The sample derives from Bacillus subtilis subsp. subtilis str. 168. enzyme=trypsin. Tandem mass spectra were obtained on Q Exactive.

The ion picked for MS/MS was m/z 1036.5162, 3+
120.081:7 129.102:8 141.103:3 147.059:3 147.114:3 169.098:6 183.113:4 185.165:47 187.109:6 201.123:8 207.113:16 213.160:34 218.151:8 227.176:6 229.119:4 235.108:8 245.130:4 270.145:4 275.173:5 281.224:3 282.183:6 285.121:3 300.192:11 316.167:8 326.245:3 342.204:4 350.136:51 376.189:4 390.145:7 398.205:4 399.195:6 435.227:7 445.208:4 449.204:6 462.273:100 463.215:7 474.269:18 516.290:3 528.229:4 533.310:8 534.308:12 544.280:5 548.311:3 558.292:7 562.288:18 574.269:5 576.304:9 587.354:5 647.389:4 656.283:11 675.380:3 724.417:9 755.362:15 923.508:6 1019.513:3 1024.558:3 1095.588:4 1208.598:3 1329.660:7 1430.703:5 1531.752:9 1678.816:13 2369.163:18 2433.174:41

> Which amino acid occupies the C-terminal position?
Lysine, i.e. K.

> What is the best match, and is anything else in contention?
LVSFDIPATEEQVFTTSM(ox)ATAQHIAQQK
Certainty: near certain, 99%
Other candidates: none found

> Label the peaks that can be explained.
imm F (120.081); y1-H2O (129.102); y1 (147.114); a2 (185.165); b2 (213.160); internal PAT (270.145); y2 (275.173); b3-H2O (282.183); b3 (300.192); internal SFD (350.136); internal FDI (376.189); internal VSFD (449.204); y4 (474.269); internal PATEE (528.229); b5-H2O (544.280); b5 (562.288); y5 (587.354); b6 (675.380); y6 (724.417); y8 (923.508); y9 (1024.558); y10 (1095.588); y22-NH3^2 (1208.598); y12 (1329.660); y13 (1430.703); y14 (1531.752); y15 (1678.816); y22-CH4SO (2369.163); y22 (2433.174)

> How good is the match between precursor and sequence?
Compared with the calculated m/z (1036.5166), the error amounts to -0.4 ppm.

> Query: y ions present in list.
y1, y2, y4, y5, y6, y8, y9, y10, y12, y13, y14, y15 and y22.

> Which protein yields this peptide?
5'-nucleotidase YutF (yutF, O32125), residues 57 to 84.